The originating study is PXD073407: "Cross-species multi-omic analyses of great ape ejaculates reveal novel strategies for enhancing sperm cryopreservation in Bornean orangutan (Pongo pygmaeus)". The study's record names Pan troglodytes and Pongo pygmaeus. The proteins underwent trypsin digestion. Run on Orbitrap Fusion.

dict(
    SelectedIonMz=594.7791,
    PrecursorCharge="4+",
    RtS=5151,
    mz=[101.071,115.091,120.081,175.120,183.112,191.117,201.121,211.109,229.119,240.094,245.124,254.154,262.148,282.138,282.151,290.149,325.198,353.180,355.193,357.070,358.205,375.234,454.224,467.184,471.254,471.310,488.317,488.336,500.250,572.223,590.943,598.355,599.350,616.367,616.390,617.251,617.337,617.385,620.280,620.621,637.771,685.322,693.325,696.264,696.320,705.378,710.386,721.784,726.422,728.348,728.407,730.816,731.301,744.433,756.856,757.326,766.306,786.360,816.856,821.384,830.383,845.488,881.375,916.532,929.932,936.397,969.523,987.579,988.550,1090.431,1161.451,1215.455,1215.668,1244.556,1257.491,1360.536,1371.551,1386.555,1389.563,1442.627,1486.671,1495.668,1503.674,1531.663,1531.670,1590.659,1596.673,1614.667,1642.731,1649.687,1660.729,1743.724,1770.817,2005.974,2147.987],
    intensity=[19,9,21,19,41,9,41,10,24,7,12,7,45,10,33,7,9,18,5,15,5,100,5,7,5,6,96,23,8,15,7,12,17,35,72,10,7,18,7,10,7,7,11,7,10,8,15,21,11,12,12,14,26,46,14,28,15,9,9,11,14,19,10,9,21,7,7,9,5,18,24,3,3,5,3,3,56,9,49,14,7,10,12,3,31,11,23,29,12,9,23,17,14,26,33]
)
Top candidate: EVAAFAQFGSDLDAATQQLLSR, carrying a potassium ion in place of a proton (+37.956 Da) at an undetermined site
Confidence in the match: very likely, 90%
Observed mass: 2375.087 Da
Peaks accounted for:
- imm Q, 101.071
- imm F, 120.081
- y1, 175.120
- a2, 201.121
- b2-H2O, 211.109
- b2, 229.119
- y2-NH3, 245.124
- y2, 262.148
- int. AAF, 290.149
- b4-H2O, 353.180
- y3-NH3, 358.205
- y3, 375.234
- int. TQQL, 471.254
- y4, 488.317
- b5-H2O, 500.250
- y5-NH3, 599.350
- y5, 616.367
- y6-H2O, 726.422
- y13^2+, 728.348
- y6, 744.433
- y14^2+, 756.856
- y15-H2O^2+, 821.384
- y15^2+, 830.383
- y7, 845.488
- y8, 916.532
- y17^2+, 929.932
- b11, 1161.451
- y11, 1215.668
- b13-H2O, 1371.551
- b13, 1389.563
- b14-H2O, 1442.627
- y14-NH3, 1495.668
- b15, 1531.663
- b16-H2O, 1614.667
- y15-NH3, 1642.731
- b17-NH3, 1743.724
- y16-NH3, 1770.817
- y18, 2005.974
- y20, 2147.987